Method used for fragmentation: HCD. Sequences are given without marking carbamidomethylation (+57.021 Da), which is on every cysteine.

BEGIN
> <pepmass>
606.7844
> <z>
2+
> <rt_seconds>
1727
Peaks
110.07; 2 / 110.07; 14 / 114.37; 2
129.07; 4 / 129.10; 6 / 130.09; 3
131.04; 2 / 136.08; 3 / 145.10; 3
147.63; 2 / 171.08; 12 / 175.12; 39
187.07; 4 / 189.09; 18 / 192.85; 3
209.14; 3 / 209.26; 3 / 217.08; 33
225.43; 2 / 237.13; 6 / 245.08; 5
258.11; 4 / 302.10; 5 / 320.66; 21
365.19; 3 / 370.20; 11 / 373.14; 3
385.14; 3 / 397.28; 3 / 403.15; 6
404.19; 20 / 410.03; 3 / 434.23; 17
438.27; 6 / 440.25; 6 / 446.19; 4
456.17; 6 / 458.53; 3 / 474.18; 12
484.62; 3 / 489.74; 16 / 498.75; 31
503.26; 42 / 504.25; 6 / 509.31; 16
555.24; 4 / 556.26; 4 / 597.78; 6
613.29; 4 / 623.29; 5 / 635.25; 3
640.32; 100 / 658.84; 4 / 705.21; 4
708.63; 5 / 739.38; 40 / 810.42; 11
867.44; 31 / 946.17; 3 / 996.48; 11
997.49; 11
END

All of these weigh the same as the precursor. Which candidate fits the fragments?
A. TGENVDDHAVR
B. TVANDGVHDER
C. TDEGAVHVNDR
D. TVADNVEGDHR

C, sequence TDEGAVHVNDR.

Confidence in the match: 0.99
Ion assignments: imm H (110.07), internal GA (129.07), y1 (175.12), internal EG (187.07), a2 (189.09), internal VH-CO (209.14), b2 (217.08), internal VH (237.13), internal DE (245.08), internal EGA (258.11), internal DEG (302.10), y5^2+ (320.66), internal GAVH (365.19), y6^2+ (370.20), internal DEGA (373.14), b4-H2O (385.14), b4 (403.15), y3 (404.19), y8^2+ (434.23), a5 (446.19), b5-H2O (456.17), b5 (474.18), y9-H2O^2+ (489.74), y9^2+ (498.75), y4 (503.26), b6-H2O (555.24), y10^2+ (556.26), parent-H2O^2+ (597.78), y5-NH3 (623.29), y5 (640.32), y6 (739.38), y7 (810.42), y8 (867.44), y9 (996.48), y9 isotope (997.49)